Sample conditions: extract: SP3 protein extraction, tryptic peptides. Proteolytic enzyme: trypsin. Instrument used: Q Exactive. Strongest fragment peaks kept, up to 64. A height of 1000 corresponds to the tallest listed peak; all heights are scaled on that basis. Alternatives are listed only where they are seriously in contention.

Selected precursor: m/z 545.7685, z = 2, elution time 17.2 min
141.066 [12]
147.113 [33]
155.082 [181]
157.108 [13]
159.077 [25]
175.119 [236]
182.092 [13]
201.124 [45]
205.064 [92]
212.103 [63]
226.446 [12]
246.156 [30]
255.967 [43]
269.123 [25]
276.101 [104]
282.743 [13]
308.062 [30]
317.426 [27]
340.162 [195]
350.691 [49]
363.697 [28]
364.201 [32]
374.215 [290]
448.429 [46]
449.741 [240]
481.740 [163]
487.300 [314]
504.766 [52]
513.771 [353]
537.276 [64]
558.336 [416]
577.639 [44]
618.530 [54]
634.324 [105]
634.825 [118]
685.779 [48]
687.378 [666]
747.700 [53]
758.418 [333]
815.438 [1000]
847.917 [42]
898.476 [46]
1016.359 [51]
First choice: GAM(ox)GAEAIQAR (prob. 60%); else GSMGAEAIQAR (prob. 40%)
The evidence is split between these peptides.
Precursor neutral mass: 1089.522 Da
Fragment annotation (top candidate):
| m/z | ion |
|---|---|
| 157.11 | y1-H2O |
| 175.12 | y1 |
| 205.06 | int. M(ox)G |
| 212.10 | b3-CH4SO |
| 246.16 | y2 |
| 269.12 | b4-CH4SO |
| 276.10 | b3 |
| 340.16 | b5-CH4SO |
| 374.22 | y3 |
| 449.74 | y9-CH4SO(2+) |
| 481.74 | y9(2+) |
| 487.30 | y4 |
| 513.77 | precursor-CH4SO(2+) |
| 558.34 | y5 |
| 687.38 | y6 |
| 758.42 | y7 |
| 815.44 | y8 |
| 898.48 | y9-CH4SO |